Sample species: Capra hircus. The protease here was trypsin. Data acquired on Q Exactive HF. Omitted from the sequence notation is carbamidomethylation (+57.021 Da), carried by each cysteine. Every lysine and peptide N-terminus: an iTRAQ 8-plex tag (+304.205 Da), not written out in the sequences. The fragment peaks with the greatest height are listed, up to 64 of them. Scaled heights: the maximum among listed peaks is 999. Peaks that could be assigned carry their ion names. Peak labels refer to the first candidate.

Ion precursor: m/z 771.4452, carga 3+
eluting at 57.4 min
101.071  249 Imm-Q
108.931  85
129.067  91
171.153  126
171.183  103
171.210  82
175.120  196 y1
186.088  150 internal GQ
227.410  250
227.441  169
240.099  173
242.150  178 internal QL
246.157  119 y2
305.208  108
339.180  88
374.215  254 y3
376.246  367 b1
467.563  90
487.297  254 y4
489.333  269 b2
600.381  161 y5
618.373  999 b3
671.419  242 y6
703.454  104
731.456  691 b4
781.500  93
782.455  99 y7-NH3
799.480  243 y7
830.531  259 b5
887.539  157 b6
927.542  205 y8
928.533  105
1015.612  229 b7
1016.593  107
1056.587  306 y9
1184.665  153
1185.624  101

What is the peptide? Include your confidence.
ALELVGQLQEQQALLQAR, probability 0.99

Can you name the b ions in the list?
b1, b2, b3, b4, b5, b6 and b7.

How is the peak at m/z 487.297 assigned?
m/z 487.297 is y4: the last 4 residues (LQAR), charge 1+.

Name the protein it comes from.
Huntingtin interacting protein 1 related (HIP1R, A0A452G171), residues 740 to 757; it is shared, with other genes numbering 1.

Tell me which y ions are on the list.
y1, y2, y3, y4, y5, y6, y7, y8 and y9.